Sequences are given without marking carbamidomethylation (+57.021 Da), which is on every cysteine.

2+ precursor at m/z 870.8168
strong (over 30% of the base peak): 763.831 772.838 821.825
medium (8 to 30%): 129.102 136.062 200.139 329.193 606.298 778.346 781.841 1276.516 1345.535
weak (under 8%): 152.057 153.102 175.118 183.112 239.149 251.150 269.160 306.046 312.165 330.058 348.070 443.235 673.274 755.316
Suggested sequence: KAS(ph)GS(ph)ENEGDYNPGR
How sure: near certain
Modifications: phosphorylation on S3 and phosphorylation on S5; Share of listed intensity explained: 35%; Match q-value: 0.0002; Species: Homo sapiens; Residues whose order the peaks leave open: K1-A2, S3-E8, G9-D10, P13-G14
Assigned peaks: y1 at 175.118 | b2-NH3 at 183.112 | b2 at 200.139 | b3-H3PO4 at 269.160 | y3-NH3 at 312.165 | y3 at 329.193 | y4 at 443.235 | y5 at 606.298 | y7 at 778.346 | precursor-H3PO4++ at 821.825 | y12-H3PO4 at 1276.516

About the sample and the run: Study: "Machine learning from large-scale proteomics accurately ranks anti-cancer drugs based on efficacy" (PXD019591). This sample is of Homo sapiens origin. Recorded for this sample: material: cancer cell line. Proteolysis was carried out with trypsin. Acquisition instrument: Q Exactive Plus.